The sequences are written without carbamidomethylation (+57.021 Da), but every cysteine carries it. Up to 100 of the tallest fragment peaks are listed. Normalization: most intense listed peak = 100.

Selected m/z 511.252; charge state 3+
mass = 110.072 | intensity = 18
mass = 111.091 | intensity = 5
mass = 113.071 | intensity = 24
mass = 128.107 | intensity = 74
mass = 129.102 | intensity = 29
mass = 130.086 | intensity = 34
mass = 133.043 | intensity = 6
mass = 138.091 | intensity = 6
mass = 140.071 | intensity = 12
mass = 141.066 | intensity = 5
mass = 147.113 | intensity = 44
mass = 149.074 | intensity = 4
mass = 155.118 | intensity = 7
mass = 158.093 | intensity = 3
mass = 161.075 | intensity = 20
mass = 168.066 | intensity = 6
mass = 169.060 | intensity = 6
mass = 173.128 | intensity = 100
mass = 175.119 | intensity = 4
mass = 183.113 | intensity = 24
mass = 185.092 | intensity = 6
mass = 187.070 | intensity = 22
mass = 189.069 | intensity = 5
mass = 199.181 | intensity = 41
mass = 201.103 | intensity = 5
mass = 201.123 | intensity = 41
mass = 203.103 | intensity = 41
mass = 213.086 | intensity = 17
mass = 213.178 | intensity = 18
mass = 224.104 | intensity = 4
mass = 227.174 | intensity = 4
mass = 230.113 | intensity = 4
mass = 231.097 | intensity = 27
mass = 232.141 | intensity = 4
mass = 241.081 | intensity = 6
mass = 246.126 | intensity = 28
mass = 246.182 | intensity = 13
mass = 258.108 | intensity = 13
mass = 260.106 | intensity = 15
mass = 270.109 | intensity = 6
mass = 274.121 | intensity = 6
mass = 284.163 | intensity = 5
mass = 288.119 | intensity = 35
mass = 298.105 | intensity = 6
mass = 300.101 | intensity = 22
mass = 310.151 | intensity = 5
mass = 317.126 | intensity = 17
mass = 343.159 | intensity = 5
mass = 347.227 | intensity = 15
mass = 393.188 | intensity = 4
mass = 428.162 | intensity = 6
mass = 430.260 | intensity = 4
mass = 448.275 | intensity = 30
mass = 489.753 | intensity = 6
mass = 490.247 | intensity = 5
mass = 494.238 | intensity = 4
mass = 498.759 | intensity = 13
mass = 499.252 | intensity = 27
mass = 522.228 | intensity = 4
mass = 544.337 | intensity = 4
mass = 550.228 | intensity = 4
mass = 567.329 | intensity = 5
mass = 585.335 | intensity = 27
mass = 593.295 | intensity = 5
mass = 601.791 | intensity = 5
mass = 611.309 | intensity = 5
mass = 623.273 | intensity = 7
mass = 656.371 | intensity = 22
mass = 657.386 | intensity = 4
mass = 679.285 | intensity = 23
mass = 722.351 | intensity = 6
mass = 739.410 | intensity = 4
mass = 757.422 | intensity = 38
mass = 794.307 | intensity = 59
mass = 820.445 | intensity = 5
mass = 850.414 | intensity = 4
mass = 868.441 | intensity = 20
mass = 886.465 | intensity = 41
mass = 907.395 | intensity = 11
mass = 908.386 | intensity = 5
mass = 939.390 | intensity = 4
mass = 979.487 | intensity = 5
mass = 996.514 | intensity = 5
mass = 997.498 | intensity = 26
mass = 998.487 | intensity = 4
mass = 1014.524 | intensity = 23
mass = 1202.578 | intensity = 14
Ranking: {"VTEGMQQ[Deamidated]TAHTTVK": "98%"}
Modified residues: deamidation on Q7
Monoisotopic mass: 1530.7348 Da
Matched intensity: 64%
Bond coverage: 11 of 13
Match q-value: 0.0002
Species: Dreissena polymorpha
Observed mass: 1530.734 Da
Matched peaks:
  147.11 y1
  246.18 y2
  347.23 y3
  448.28 y4
  585.34 y5
  656.37 y6
  757.42 y7
  886.47 y8
  1014.52 y9
  1202.58 y11
  601.79 y11²⁺
  201.12 b2
  129.10 y1-H2O
  130.09 y1-NH3
  430.26 y4-H2O
  567.33 y5-H2O
  284.16 y5-H2O²⁺
  739.41 y7-H2O
  868.44 y8-H2O
  996.51 y9-H2O
  997.50 y9-NH3
  498.76 y9-H2O²⁺
  499.25 y9-NH3²⁺
  183.11 b2-H2O
  173.13 a2
  161.08 int GM-CO
  169.06 int EG-H2O
  185.09 int TT-H2O
  187.07 int EG
  189.07 int GM
  203.10 int TT
  213.09 int TE-H2O
  230.11 int QQ[Deamidated]-CO
  231.10 int TE
  258.11 int QQ[Deamidated]
  260.11 int MQ
  270.11 int TEG-H2O
  288.12 int TEG
  310.15 int TAH
  317.13 int GMQ
  110.07 immonium H

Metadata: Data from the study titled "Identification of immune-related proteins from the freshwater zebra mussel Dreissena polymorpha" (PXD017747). Source organism: Dreissena polymorpha. Proteins were cut into peptides with trypsin. MS instrument: Q Exactive HF.